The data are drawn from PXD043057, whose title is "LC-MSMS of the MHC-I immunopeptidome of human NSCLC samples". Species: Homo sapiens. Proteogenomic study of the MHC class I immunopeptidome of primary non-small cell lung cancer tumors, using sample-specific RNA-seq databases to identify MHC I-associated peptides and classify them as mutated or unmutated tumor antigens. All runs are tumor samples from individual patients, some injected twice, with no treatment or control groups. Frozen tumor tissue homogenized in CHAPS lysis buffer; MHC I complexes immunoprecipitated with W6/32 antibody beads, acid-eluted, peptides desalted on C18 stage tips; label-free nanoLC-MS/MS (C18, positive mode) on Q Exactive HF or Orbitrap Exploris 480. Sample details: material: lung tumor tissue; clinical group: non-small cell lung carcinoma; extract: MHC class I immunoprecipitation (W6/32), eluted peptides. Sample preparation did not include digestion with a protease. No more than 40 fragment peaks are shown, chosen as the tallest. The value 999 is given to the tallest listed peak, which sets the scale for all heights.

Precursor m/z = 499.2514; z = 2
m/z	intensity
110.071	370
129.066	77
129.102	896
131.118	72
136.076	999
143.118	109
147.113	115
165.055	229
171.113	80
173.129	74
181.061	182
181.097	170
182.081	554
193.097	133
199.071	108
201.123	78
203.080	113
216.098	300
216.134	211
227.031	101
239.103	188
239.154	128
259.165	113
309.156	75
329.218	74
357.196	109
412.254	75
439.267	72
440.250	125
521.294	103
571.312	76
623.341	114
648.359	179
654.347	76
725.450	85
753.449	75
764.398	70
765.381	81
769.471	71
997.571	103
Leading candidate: SQQSKISGY, 0.99
Formula: C42H68N12O16
Calculated monoisotopic mass: 996.4876 Da
Matched intensity: 35%
Bonds covered: 4 of 8
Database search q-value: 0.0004
Species: Homo sapiens
Residues whose order the peaks leave open: S1-Q2, S4-S7
Explained peaks: 136.08 immonium Y; 182.08 y1; 199.07 b2-NH3; 216.10 b2; 239.10 y2; 329.22 int(SKI); 654.35 y6; 764.40 y7-H2O; 765.38 y7-NH3